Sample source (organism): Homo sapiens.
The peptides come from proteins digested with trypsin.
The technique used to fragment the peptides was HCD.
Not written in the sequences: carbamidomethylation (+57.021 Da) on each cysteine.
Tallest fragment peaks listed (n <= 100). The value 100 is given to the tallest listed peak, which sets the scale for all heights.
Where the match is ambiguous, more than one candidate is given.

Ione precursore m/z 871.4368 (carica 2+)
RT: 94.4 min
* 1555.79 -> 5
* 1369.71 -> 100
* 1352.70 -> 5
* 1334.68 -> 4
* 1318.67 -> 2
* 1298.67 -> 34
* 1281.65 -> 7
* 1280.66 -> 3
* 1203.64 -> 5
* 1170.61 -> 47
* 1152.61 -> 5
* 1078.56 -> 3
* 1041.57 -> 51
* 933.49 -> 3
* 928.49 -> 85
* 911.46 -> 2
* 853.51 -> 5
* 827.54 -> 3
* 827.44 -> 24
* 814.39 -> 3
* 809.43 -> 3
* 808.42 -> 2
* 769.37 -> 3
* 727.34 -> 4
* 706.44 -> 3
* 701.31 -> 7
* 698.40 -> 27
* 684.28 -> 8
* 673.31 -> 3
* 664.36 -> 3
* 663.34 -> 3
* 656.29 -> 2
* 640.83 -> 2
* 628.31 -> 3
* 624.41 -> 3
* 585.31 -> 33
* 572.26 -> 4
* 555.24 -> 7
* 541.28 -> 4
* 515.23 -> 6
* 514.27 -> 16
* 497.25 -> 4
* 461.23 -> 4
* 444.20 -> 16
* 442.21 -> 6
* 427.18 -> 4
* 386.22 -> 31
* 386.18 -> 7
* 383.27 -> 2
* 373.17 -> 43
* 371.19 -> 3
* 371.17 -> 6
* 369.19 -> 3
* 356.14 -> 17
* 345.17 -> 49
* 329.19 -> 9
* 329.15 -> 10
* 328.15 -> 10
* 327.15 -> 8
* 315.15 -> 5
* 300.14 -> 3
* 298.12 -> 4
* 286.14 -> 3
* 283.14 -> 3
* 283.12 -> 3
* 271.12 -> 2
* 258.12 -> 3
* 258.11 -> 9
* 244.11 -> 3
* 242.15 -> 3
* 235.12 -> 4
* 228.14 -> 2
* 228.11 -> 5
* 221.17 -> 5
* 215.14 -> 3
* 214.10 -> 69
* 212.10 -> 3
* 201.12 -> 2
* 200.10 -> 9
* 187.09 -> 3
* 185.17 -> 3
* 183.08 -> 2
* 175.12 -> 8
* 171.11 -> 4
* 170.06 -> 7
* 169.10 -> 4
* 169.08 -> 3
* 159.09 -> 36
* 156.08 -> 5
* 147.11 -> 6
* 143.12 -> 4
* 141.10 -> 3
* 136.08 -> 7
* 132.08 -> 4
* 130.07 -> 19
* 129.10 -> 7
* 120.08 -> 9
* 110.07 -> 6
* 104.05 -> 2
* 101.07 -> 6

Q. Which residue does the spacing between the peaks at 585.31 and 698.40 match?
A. The separation is 113.09, consistent with leucine or isoleucine (L/I) at residue mass 113.08.

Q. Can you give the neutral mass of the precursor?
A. 1740.859 Da, calculated as (m/z − 1.00728) × 2.

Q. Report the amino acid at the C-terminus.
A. R, that is, arginine.

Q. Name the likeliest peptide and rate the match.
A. WWAQEITELAQGPGR (near certain, 99%)

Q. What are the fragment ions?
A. {"Q immonium": 101.07, "W immonium": 159.09, "y1": 175.12, "internal AQ": 200.10, "internal GPG": 212.10, "internal IT": 215.14, "internal QE": 258.11, "internal WA": 258.12, "internal QGP": 283.14, "internal AQE": 329.15, "y3": 329.19, "a2": 345.17, "y4-NH3": 369.19, "internal QEI": 371.19, "b2": 373.17, "internal WAQ": 386.18, "y4": 386.22, "b3": 444.20, "y5-NH3": 497.25, "y5": 514.27, "internal WAQE": 515.23, "b4-NH3": 555.24, "b4": 572.26, "y6": 585.31, "y12-H2O^2": 640.83, "a5": 673.31, "b5-NH3": 684.28, "y7": 698.40, "b5": 701.31, "y8-H2O": 809.43, "b6": 814.39, "y8": 827.44, "y9-NH3": 911.46, "y9": 928.49, "y10": 1041.57, "y11-H2O": 1152.61, "y11": 1170.61, "y12-H2O": 1280.66, "y12-NH3": 1281.65, "y12": 1298.67, "y13-NH3": 1352.70, "y13": 1369.71, "y14": 1555.79}